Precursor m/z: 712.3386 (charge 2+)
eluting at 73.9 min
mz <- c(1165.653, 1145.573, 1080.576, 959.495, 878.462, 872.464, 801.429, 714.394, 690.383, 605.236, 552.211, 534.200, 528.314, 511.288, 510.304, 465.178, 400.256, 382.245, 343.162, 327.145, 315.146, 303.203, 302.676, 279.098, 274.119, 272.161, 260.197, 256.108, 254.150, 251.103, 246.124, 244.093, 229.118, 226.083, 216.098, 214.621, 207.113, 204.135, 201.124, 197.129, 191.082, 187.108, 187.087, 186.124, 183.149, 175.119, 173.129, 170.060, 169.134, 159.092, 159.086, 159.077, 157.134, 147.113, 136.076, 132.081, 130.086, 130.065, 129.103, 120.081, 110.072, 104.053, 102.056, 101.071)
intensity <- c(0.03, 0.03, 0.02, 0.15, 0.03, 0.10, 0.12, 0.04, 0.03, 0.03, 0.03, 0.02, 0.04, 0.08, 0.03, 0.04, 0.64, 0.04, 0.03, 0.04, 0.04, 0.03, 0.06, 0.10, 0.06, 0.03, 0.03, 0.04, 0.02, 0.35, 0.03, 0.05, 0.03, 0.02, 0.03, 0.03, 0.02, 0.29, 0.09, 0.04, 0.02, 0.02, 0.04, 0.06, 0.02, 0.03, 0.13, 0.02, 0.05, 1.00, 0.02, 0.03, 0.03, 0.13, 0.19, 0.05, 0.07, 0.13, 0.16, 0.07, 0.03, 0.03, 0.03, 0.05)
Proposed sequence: DYWSASWQPVGK (prob. 0.99)
PTMs: none
Calculated mass: 1422.6568 Da
Mass error: +4.1 ppm
Bond coverage: 10 of 11
Peak annotations: y1 = 147.11, y2 = 204.14, y3 = 303.20, y4 = 400.26, y5 = 528.31, y6 = 714.39, y7 = 801.43, y8 = 872.46, y9 = 959.50, y10 = 1145.57, b2 = 279.10, b3 = 465.18, b4 = 552.21, y1-H2O = 129.10, y1-NH3 = 130.09, y2-H2O = 186.12, y2-NH3 = 187.11, y4-H2O = 382.25, y5-NH3 = 511.29, b4-H2O = 534.20, b5-H2O = 605.24, a2 = 251.10, int. SA = 159.08, int. PV-CO = 169.13, int. PV = 197.13, int. WS-CO = 246.12, int. PVG = 254.15, int. WS-H2O = 256.11, int. WS = 274.12, int. WQ = 315.15, imm Q = 101.07, imm Y = 136.08, imm W = 159.09

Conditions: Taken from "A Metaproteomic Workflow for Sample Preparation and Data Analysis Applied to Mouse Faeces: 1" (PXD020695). Conditions of this sample: organism: mouse gut metagenome; material: faeces. Proteins were cut into peptides with trypsin. Peptides were fragmented with HCD and the spectra were recorded on Q Exactive HF.